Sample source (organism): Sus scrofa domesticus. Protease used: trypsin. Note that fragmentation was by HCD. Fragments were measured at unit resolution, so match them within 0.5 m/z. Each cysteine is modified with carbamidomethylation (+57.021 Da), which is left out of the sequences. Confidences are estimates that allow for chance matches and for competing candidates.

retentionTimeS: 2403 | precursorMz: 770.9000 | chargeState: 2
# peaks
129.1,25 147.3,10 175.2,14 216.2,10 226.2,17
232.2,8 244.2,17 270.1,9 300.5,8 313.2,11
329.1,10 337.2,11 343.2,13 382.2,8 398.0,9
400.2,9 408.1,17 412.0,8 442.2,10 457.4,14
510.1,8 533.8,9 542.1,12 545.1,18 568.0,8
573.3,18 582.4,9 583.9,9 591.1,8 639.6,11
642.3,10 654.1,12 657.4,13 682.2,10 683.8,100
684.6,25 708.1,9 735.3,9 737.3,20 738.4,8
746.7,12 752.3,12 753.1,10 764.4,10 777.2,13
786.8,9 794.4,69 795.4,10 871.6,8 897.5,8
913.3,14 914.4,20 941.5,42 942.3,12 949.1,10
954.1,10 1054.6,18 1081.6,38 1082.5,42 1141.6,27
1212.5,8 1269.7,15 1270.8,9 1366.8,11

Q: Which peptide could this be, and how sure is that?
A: SSPGASLFGPHSIAGR
Probability correct: 99%

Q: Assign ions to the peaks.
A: 175.2: y1 or b2; 232.2: y2; 329.1: b4; 382.2: b5-H2O; 398.0: y8^2; 400.2: b5; 582.4: b7-H2O; 683.8: y14^2 or b15^2; 737.3: y7; 738.4: y7 13C; 794.4: y8; 795.4: y8 13C; 941.5: y9; 942.3: y9 13C; 1054.6: y10; 1141.6: y11; 1212.5: y12; 1269.7: y13; 1270.8: y13 13C; 1366.8: y14